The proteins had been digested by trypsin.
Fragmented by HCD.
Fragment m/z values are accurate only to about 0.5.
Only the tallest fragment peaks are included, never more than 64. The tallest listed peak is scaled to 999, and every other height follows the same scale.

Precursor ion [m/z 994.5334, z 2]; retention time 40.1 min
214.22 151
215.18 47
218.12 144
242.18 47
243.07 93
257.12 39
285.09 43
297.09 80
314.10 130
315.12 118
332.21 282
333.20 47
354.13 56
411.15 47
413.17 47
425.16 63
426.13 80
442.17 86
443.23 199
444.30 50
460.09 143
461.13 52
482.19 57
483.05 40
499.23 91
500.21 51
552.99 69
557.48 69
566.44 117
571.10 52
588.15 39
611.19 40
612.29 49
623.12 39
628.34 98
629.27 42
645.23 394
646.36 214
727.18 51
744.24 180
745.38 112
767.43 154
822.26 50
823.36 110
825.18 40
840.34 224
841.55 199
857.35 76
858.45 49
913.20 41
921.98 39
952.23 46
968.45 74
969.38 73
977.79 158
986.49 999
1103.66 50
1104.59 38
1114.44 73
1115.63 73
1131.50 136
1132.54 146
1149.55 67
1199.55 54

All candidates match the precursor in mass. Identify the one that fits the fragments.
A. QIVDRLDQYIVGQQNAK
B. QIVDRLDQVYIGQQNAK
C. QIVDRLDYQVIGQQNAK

Answer: A
Matches (b and y ions) = 14 for A, 10 for B and 11 for C.

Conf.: confident
Peak assignments: {"a2": 214.22, "y2": 218.12, "b2": 242.18, "y3-H2O": 314.10, "y3": 332.21, "y4-H2O": 442.17, "y4-NH3": 443.23, "y4-NH3 13C": 444.30, "y4": 460.09, "y4 13C": 461.13, "y5-NH3": 571.10, "y5": 588.15, "b5": 612.29, "y6-NH3": 628.34, "y6-NH3 13C": 629.27, "y6": 645.23, "y6 13C": 646.36, "y7": 744.24, "y7 13C": 745.38, "b7-H2O": 822.26, "b7-NH3": 823.36, "b7": 840.34, "y8": 857.35, "y8 13C": 858.45, "b8": 968.45, "p-NH3++": 986.49, "b9-NH3": 1114.44, "b9": 1131.50}